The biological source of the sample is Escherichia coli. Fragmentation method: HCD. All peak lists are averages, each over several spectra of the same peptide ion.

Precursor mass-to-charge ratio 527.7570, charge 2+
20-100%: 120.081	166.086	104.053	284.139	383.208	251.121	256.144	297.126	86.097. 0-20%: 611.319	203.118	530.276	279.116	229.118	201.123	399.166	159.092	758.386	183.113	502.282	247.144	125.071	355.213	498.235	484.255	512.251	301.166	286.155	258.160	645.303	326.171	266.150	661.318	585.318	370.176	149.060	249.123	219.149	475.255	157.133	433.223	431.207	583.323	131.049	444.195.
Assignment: LDPWVFMF
Estimated probability: 99%
Elemental formula: C54H71N9O11S | Calculated monoisotopic mass: 1053.4994 Da | Explained intensity: 86% | Cleavages seen: 6 of 7 | Order not shown by the fragments: L1-D2
Identified fragments:
* 86.097 = imm L/I
* 104.053 = imm M
* 120.081 = imm F
* 159.092 = imm W
* 166.086 = y1
* 201.123 = a2
* 219.149 = int(VF-CO)
* 229.118 = b2
* 247.144 = int(VF)
* 256.144 = int(PW-CO)
* 258.160 = int(WV-CO)
* 279.116 = y2-H2O
* 284.139 = int(PW)
* 286.155 = int(WV)
* 297.126 = y2
* 326.171 = b3
* 383.208 = int(PWV)
* 399.166 = int(DPW)
* 433.223 = int(WVF)
* 444.195 = y3
* 484.255 = a4
* 498.235 = int(DPWV)
* 512.251 = b4
* 530.276 = int(PWVF)
* 583.323 = a5
* 611.319 = b5
* 661.318 = int(PWVFM)
* 758.386 = b6